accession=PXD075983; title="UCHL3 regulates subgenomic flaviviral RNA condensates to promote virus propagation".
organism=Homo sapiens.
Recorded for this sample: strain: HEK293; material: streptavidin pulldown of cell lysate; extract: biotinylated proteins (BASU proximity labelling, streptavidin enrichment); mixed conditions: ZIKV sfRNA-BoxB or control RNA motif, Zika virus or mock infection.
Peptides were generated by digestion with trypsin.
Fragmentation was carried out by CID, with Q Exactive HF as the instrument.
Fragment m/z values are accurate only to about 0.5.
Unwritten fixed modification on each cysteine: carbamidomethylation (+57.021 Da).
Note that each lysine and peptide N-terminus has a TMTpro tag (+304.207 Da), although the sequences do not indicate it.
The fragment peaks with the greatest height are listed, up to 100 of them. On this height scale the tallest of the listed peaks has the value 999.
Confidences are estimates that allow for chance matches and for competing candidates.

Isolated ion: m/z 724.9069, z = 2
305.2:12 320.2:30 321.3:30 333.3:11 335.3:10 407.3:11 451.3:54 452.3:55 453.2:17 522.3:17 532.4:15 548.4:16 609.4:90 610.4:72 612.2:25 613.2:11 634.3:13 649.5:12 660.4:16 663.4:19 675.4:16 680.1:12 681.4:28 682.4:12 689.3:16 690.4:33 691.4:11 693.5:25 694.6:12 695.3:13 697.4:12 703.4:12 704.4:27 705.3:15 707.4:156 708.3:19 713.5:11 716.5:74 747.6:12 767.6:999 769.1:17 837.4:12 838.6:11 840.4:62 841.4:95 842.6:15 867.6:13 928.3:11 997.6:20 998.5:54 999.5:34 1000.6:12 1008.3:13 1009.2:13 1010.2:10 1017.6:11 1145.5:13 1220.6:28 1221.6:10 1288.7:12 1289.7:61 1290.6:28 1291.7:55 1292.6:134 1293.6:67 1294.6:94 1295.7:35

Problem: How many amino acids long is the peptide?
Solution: Its length is 7 residues.

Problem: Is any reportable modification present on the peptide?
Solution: No, none.

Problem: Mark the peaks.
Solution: b3-H2O or y4-NH3 = 707.4 | y3 = 609.4 | b4 = 840.4 | b1 = 452.3 | b6 = 998.5 | y1 = 451.3 | b6 iso1 = 999.5 | b2 = 612.2 | y6 = 997.6 | b1 iso1 = 453.2 | b2 iso1 = 613.2

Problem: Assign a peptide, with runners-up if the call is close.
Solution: FCLDSAK (prob. 95%)

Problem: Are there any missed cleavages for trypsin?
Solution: It has none.

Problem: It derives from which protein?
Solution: Protein FAM193B (FAM193B, Q96PV7), residues 872 to 878.